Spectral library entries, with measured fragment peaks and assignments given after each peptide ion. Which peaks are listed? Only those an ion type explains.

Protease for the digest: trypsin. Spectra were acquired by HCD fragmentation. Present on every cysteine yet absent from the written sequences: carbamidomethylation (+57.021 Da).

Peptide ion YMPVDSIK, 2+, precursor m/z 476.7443
147.113[14] (y1)
169.134[14] (internal PV-CO)
197.128[9] (internal PV)
260.196[4] (y2)
267.116[73] (a2)
295.111[5] (b2)
312.155[20] (internal PVD)
329.692[32] (y6 2+)
347.229[14] (y3)
399.187[32] (internal PVDS)
444.246[2] (y4-H2O)
462.255[23] (y4)
512.272[6] (internal PVDSI)
561.321[16] (y5)
640.364[2] (y6-H2O)
658.376[100] (y6)
789.419[2] (y7)
Certainty: 99%

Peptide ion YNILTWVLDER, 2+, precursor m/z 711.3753
159.091[3] (Imm-W)
175.119[12] (y1)
200.139[5] (internal NI-CO)
215.138[2] (internal LT)
228.134[4] (internal NI)
250.118[8] (a2)
261.087[13] (b2-NH3)
278.113[100] (b2)
286.153[3] (y2-H2O)
288.134[3] (internal TW)
304.161[49] (y2)
363.203[2] (a3)
374.172[2] (b3-NH3)
387.202[2] (internal TWV)
391.197[22] (b3)
402.162[2] (y3-NH3)
419.188[7] (y3)
500.287[2] (internal LTWV)
515.244[3] (y4-NH3)
532.272[11] (y4)
631.340[18] (y5)
817.420[35] (y6)
900.455[2] (y7-H2O)
918.467[68] (y7)
1013.540[4] (y8-H2O)
1031.551[56] (y8)
1144.634[21] (y9)
1258.686[4] (y10)
Certainty: 99%